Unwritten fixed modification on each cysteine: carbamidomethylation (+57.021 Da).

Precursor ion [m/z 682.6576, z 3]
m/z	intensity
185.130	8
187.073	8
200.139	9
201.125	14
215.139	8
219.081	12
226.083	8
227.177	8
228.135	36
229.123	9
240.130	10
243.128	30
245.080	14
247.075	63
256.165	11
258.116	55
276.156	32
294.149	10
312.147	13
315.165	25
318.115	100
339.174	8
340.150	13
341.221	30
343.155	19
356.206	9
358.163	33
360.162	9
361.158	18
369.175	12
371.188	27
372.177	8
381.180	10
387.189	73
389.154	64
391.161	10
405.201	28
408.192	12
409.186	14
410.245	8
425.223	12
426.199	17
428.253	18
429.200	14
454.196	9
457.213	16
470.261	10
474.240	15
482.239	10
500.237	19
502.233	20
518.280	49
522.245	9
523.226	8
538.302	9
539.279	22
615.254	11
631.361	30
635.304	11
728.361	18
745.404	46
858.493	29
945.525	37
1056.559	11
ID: MDAAIEDLNQSLNLLEEK - 99%
Modified residues: none; Theoretical neutral mass: 2044.9987 Da; Precursor mass error: -23.3 ppm; Source protein: glutathione transferase (gstt1a, A0A671X715); Species: Sparus aurata; Measured neutral mass: 2044.951 Da; Residues the ladder does not order: M1-D2, E6-Q10, E17-K18
Peak assignments: [(185.130, "int. AI"), (187.073, "int. DA"), (200.139, "int. LN-28"), (201.125, "int. SL"), (219.081, "a_2"), (227.177, "int. LL"), (228.135, "int. LN"), (247.075, "b_2"), (256.165, "int. AAI"), (276.156, "y_2"), (315.165, "int. SLN"), (318.115, "b_3"), (340.150, "int. IED-18"), (341.221, "int. LNL"), (358.163, "int. IED"), (372.177, "int. LEE"), (387.189, "y_3-18"), (389.154, "b_4"), (405.201, "y_3"), (428.253, "int. SLNL"), (429.200, "int. AIED"), (470.261, "int. NLLE"), (474.240, "a_5"), (502.233, "b_5"), (518.280, "y_4"), (631.361, "y_5"), (745.404, "y_6"), (858.493, "y_7"), (945.525, "y_8"), (1056.559, "y_9-17")]

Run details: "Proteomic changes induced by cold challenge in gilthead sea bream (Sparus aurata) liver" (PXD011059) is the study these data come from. The sample material stems from Sparus aurata. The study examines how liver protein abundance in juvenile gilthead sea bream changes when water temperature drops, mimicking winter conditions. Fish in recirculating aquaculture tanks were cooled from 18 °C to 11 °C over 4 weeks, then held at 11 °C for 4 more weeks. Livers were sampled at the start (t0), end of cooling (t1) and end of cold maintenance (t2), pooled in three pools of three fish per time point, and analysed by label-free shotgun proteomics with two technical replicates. Recorded for this sample: material: liver (pool of three fish); time: t1 (end of 4-week cooling to 11 °C); medium: experimental feed formulation; setting: recirculating aquaculture system tanks; extract: urea/thiourea/CHAPS protein extract, filter-aided tryptic digest. Enzymatic digestion was performed using trypsin. Spectra from Q-Tof Ultima.